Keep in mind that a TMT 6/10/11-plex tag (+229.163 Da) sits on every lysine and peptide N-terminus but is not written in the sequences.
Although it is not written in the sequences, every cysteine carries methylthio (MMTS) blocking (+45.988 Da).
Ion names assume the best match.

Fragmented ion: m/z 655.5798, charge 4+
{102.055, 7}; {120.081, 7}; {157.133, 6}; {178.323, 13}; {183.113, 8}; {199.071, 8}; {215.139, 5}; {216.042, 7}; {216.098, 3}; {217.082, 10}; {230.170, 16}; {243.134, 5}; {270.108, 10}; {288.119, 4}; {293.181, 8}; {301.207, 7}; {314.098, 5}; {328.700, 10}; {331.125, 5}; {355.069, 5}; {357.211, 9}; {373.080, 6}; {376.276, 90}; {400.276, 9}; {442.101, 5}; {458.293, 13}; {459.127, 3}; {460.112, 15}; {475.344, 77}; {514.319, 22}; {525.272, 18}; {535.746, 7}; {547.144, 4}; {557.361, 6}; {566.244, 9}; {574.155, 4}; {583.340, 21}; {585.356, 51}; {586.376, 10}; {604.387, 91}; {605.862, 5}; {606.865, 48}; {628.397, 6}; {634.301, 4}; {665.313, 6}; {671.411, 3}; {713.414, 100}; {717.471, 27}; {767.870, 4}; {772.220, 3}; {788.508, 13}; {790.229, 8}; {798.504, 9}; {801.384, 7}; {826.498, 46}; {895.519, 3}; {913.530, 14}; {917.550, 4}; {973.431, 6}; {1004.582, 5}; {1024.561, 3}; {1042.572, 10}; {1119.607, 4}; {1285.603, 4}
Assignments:
* 376.276 = y1
* 475.344 = y2
* 604.387 = y3
* 717.471 = y4
* 788.508 = y5
* 917.550 = y6
* 1004.582 = y7
* 1119.607 = y8
* 301.207 = b1
* 400.276 = b2
* 514.319 = b3
* 585.356 = b4
* 713.414 = b6
* 826.498 = b7
* 913.530 = b8
* 1042.572 = b9
* 1285.603 = b10
* 586.376 = y3-H2O
* 895.519 = b8-H2O
* 1024.561 = b9-H2O
* 557.361 = a4
* 798.504 = a7
* 199.071 = int(SE-H2O)
* 215.139 = int(IE-CO)
* 216.098 = int(SQ)
* 217.082 = int(SE)
* 243.134 = int(IE)
* 270.108 = int(SEA-H2O)
* 288.119 = int(SEA)
* 331.125 = int(SQD)
* 355.069 = int(EY[Phospho]-H2O)
* 373.080 = int(EY[Phospho])
* 442.101 = int(SEY[Phospho]-H2O)
* 459.127 = int(Y[Phospho]SQ)
* 460.112 = int(SEY[Phospho])
* 547.144 = int(SEY[Phospho]S)
* 574.155 = int(Y[Phospho]SQD)
* 102.055 = immonium E
* 216.042 = immonium Y(ph)
* 230.170 = intact tag
Peptide: AVNAAGLSEY[Phospho]SQDSEAIEVK (high); or AVNAAGLSEYS[Phospho]QDSEAIEVK (very low)
These differ only in where the modification sits.
Molecular formula: C104[13C]8H182N25[15N]2O42P
Intensity explained: 76%
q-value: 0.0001
Source protein: Myomesin-1 (Myom1, Q62234)
Position in protein: 793-812
Observed mass: 2618.290 Da
Residues the ladder does not order: A5-G6, S11-Q12

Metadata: Derived from Mus musculus. Peptides were generated by digestion with trypsin. Spectrometer: Orbitrap Fusion Lumos.